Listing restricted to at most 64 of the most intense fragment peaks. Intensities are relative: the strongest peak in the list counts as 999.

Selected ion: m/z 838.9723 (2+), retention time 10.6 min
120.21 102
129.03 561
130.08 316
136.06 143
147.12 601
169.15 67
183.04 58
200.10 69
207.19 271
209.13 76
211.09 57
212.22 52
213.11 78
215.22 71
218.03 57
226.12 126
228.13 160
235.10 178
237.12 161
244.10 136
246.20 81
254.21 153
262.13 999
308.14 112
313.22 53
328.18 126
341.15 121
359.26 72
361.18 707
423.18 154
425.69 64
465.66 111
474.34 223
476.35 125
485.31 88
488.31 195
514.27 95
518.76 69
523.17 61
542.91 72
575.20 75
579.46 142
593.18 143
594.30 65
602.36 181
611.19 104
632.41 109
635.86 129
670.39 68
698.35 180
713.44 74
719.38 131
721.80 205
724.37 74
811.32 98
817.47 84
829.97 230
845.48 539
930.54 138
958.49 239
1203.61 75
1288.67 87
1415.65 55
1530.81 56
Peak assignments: 120.21: imm F | 129.03: y1-H2O | 147.12: y1 | 207.19: a2 | 218.03: b2-NH3 | 235.10: b2 | 244.10: y2-H2O | 262.13: y2 | 361.18: y3 | 423.18: b7++ | 474.34: y4 | 488.31: b4 | 575.20: y5 | 602.36: b11++ | 632.41: y6 | 670.39: a6 | 698.35: b6 | 719.38: y7 | 721.80: y13++ | 817.47: a7 | 829.97: p-H2O++ | 845.48: b7 | 930.54: a8 | 958.49: b8 | 1203.61: b11 | 1415.65: b13 | 1530.81: b14
Likeliest peptide: YAPRPIFISGTIVDK
How sure: 99%
Not ruled out: none close
Mods: none; Theoretical neutral mass: 1675.9297 Da; Precursor error: +0.2 ppm; Explained intensity: 64%; Backbone bonds with an ion: 11 of 14; Residues whose order the peaks leave open: Y1-A2, P3-R4, P5-I6

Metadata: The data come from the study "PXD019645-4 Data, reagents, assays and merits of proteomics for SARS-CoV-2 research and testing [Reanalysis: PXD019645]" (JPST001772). Digested with trypsin. The spectra were recorded on Orbitrap Fusion Lumos. Low-resolution MS/MS; allow 0.5 m/z on fragment masses.